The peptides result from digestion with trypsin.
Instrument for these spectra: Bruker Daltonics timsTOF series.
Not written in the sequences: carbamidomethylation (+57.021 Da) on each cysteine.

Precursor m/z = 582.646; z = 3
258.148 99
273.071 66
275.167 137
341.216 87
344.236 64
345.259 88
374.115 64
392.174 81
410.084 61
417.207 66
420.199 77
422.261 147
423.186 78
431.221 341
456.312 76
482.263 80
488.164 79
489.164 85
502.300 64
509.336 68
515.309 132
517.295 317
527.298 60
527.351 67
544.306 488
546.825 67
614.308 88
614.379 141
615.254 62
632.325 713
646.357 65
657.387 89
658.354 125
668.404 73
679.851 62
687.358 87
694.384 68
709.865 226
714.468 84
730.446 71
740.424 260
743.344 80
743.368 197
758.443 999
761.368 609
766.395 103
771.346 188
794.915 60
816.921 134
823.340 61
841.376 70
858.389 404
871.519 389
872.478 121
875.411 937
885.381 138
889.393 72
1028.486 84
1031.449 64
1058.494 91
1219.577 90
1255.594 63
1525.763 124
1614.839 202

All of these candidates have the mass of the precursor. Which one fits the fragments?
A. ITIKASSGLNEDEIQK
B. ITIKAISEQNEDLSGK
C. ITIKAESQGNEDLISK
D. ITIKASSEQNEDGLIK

A fits best. The b and y ion matches total 15 for A, 6 for B, 6 for C and 7 for D.

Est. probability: 99%
Peak labels:
275.17,y2+
517.30,y4+
632.33,y5+
761.37,y6+
875.41,y7+
1219.58,y11+
709.87,y13++
766.40,y14++
816.92,y15++
456.31,b4+
527.35,b5+
614.38,b6+
758.44,b8+
871.52,b9+
679.85,b13++
258.15,y2-NH3+
614.31,y5-H2O+
743.37,y6-H2O+
858.39,y7-NH3+
1028.49,y9-NH3+
1614.84,y15-H2O+
509.34,b5-H2O+
740.42,b8-H2O+
730.45,a8+
374.12,int(EDE)